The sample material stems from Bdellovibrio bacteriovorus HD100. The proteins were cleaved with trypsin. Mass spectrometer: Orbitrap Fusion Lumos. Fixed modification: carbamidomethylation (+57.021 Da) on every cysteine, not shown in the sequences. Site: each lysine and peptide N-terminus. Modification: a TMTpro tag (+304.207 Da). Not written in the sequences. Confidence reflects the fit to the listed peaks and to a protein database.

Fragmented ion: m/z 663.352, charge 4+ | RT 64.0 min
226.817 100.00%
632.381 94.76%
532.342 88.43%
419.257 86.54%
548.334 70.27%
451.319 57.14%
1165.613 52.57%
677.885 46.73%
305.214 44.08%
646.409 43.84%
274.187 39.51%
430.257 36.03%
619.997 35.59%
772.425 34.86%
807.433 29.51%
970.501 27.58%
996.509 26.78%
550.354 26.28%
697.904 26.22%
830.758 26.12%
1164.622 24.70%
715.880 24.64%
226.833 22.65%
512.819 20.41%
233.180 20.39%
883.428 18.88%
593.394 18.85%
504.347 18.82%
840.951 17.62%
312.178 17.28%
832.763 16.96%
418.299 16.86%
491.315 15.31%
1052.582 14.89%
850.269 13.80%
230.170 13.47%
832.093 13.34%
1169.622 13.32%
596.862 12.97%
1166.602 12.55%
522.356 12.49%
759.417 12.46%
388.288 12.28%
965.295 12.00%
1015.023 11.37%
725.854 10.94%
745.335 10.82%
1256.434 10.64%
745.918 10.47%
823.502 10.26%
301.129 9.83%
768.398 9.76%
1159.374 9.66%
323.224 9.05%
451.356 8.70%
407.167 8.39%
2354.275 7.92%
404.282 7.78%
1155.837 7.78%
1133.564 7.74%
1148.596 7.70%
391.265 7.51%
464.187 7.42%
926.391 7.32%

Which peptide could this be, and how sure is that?
SVMGQYHLDDVLEHRDK
Confidence in the match: almost certain, 98%
Not ruled out: none found

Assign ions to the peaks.
| m/z | ion |
|---|---|
| 548.334 | y(2)-H2O+ |
| 451.319 | y(1)+ |
| 305.214 | cleaved tag |
| 430.257 | y(4)++ |
| 772.425 | y(10)++ |
| 807.433 | b(5)+ |
| 970.501 | b(6)+ |
| 715.880 | y(9)++ |
| 840.951 | y(11)++ |
| 491.315 | b(2)+ |
| 1015.023 | y(14)++ |
| 725.854 | b(10)++ |